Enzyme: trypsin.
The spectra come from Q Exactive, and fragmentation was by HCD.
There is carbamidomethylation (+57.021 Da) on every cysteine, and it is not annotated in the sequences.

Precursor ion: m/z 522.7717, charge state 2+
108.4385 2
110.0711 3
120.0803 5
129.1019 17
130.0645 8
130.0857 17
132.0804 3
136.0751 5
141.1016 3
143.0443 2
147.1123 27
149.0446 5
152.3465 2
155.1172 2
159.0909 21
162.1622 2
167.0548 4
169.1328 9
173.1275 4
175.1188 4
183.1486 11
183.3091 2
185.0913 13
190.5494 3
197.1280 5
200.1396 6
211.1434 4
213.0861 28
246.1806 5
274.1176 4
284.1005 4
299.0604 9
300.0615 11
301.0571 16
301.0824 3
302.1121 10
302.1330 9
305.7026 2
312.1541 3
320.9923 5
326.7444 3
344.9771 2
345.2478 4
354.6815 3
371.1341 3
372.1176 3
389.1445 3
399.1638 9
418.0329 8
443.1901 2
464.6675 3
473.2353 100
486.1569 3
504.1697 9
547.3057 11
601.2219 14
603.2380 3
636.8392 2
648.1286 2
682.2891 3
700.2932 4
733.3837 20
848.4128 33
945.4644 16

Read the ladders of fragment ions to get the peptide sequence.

The neutral mass is 1043.529 Da for the 2+ precursor at m/z 522.7717.

y series, read from the C-terminus, beginning at water plus a proton (19.018):
y1 147.1123: +128.0945 = K
y2 246.1806: +99.0683 = V
y3 345.2478: +99.0672 = V
y5 547.3057: +202.0579 = maybe A + M, or D + S; order not shown
y6 733.3837: +186.0780 = W
y7 848.4128: +115.0291 = D
y8 945.4644: +97.0516 = P
From the last y ion to the whole peptide (MH+): 99.07 = V

b series, reading in from the N-terminus, initial value a proton (1.007):
b2 197.1280: +196.1207 = maybe P + V; order not shown
b3 312.1541: +115.0261 = D
b? 700.2932: +388.1391 = residues not identified by this step
Delta (MH+ - H2O - last b): 326.23 = residues not identified by this step

Partial sequence: VPDW<gap 202.0579>VVK.

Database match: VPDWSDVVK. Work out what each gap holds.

Gap 202.0579 -> SD (202.059)
The peptide's calculated mass is 1043.529 Da.

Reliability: confident, 99%
What each peak is: 129.1019 -> y1-H2O, 130.0857 -> y1-NH3, 147.1123 -> y1, 159.0909 -> imm W, 169.1328 -> a2, 185.0913 -> int(PD-CO), 197.1280 -> b2, 213.0861 -> int(PD), 246.1806 -> y2, 274.1176 -> int(WS), 302.1121 -> int(DW), 302.1330 -> int(SDV), 312.1541 -> b3, 345.2478 -> y3, 371.1341 -> int(DWS-H2O), 389.1445 -> int(DWS), 399.1638 -> int(PDW), 473.2353 -> y8^2, 504.1697 -> int(DWSD), 547.3057 -> y5, 601.2219 -> int(PDWSD), 700.2932 -> b6, 733.3837 -> y6, 848.4128 -> y7, 945.4644 -> y8